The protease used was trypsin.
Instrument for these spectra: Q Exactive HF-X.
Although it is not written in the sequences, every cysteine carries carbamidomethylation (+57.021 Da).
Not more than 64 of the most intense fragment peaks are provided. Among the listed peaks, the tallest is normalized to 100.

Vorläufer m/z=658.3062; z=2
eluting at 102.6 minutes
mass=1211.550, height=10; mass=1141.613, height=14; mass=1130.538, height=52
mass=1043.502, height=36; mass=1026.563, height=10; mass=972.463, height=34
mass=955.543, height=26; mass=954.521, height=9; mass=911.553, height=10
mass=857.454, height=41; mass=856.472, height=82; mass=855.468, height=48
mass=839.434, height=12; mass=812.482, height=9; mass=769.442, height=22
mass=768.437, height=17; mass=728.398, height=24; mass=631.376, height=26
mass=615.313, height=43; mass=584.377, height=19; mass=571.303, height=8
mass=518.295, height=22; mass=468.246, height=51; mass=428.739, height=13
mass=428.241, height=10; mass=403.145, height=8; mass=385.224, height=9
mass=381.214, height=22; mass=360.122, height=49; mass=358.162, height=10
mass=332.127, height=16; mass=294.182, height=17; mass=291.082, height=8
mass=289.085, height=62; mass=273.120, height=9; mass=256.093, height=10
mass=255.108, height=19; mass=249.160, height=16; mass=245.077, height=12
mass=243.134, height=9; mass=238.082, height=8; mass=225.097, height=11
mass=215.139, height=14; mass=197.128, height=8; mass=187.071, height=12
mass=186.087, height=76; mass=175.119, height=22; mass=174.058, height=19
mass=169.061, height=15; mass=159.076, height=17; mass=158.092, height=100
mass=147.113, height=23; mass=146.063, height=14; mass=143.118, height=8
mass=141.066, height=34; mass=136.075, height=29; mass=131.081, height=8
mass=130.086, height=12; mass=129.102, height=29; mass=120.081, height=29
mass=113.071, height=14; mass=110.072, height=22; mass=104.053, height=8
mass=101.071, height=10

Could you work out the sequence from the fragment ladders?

The precursor, m/z 658.3062 with charge state 2+, has neutral mass 1314.598 Da.

y ions read from the C-terminal end; the starting point is water plus a proton (19.018):
y1 147.113: +128.095 = K
y2 294.182: +147.069 = F
y3 381.214: +87.032 = S
y4 468.246: +87.032 = S
y5 615.313: +147.067 = F
y6 728.398: +113.085 = L/I
y8 972.463: +244.065 = a mass that would fit D + E
y9 1043.502: +71.039 = A
y10 1130.538: +87.036 = S
From: last y ion; to: whole peptide (MH+); difference: 185.07 = a mass that would fit A + N, or G + Q

The b ions, taken from the N-terminus, build up from a proton (1.007):
b2 186.087: +185.080 = a mass that would fit A + N, or G + Q
b3 273.120: +87.033 = S

What the steps support is <185.080>SA<244.065>LFSSFK; they leave the rest open. I and L are not distinguished.

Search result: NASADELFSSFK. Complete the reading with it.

185.080 Da is NA, whose residues add up to 185.080.
244.065 Da is DE, whose residues add up to 244.070.
The peptide's calculated mass is 1314.609 Da.

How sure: probable
Assignments:
- 158.092: a2+
- 186.087: b2+
- 1130.538: y10+
- 468.246: y4+
- 615.313: y5+
- 1043.502: y9+
- 972.463: y8+
- 141.066: internal-AS-H2O
- 120.081: immonium F
- 129.102: y1-H2O+
- 728.398: y6+
- 147.113: y1+
- 381.214: y3+
- 255.108: b3-H2O+
- 159.076: internal-AS
- 294.182: y2+
- 169.061: b2-NH3+
- 215.139: internal-EL-CO
- 839.434: y7-H2O+
- 245.077: internal-DE
- 187.071: internal-AD
- 130.086: y1-NH3+
- 256.093: b3-NH3+
- 358.162: internal-DEL
- 243.134: internal-EL
- 273.120: b3+
- 131.081: internal-AS-CO
- 403.145: internal-SADE